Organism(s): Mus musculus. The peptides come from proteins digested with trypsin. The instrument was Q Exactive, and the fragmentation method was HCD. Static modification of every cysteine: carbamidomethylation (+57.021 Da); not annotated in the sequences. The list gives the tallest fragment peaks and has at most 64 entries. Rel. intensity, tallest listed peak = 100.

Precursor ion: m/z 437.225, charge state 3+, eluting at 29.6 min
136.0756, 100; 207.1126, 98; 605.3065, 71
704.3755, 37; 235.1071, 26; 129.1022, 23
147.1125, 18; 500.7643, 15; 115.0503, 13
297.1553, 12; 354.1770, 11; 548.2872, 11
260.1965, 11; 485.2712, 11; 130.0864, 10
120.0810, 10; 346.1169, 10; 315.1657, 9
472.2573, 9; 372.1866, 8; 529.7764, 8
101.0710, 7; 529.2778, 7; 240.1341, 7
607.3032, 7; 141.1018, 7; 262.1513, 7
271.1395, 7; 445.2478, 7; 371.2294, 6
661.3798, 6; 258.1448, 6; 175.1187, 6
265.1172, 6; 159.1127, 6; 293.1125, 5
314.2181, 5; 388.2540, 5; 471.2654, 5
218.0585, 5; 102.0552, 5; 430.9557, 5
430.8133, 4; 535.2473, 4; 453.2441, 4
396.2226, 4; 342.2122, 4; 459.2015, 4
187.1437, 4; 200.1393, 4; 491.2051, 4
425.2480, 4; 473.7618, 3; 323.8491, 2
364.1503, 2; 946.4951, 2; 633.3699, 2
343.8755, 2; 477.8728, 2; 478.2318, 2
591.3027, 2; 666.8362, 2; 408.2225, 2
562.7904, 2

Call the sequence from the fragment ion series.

Neutral precursor mass: 1308.653 Da, from m/z 437.225 at charge 3+.

y ladder, read from the C-terminal end, beginning with water plus a proton (19.018):
y1 147.1125: +128.0947 = K
y2 260.1965: +113.0840 = L/I
y3 388.2540: +128.0575 = Q
y4 548.2872: +160.0332 = C(+57.02)
y5 605.3065: +57.0193 = G
y6 704.3755: +99.0690 = V
Taking the last y ion from MH+ leaves 605.28 = unidentified residues

b ions in order from the N-terminus, measured from a proton (1.007):
b2 235.1071: +234.0998 = a gap consistent with A + Y, or F + S, or H + P
b3 364.1503: +129.0432 = E

Between the cleavages of b 364.1503 and y 704.3755, by the precursor mass: 242.14 = a gap consistent with E + L/I, or K + N

The steps fix [234.0998 Da]E[242.14 Da]VGCQLK, where a mass stands for residues that they leave open. Each L may be isoleucine.

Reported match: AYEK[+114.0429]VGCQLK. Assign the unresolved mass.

- AY: calculated 234.100, observed 234.0998
- K[+114.0429]: calculated 242.138, observed 242.14
Its calculated mass is 1308.650 Da, and the precursor gives 1308.653.

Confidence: high
Fragment assignments: 136.0756 is imm Y, 207.1126 is a2, 605.3065 is y5, 704.3755 is y6, 235.1071 is b2, 129.1022 is y1-H2O, 147.1125 is y1, 354.1770 is int. EK[+114.0429]-H2O, 548.2872 is y4, 260.1965 is y2, 130.0864 is y1-NH3, 346.1169 is int. GCQ, 372.1866 is int. EK[+114.0429], 529.7764 is y8-H2O 2+ isotope, 101.0710 is imm Q, 529.2778 is y8-H2O 2+, 371.2294 is y3-NH3, 265.1172 is int. YE-CO, 293.1125 is int. YE, 314.2181 is int. K[+114.0429]V-CO, 388.2540 is y3, 218.0585 is int. GC, 102.0552 is imm E, 535.2473 is int. YEK[+114.0429], 342.2122 is int. K[+114.0429]V, 459.2015 is int. GCQL, 473.7618 is y7 2+, 364.1503 is b3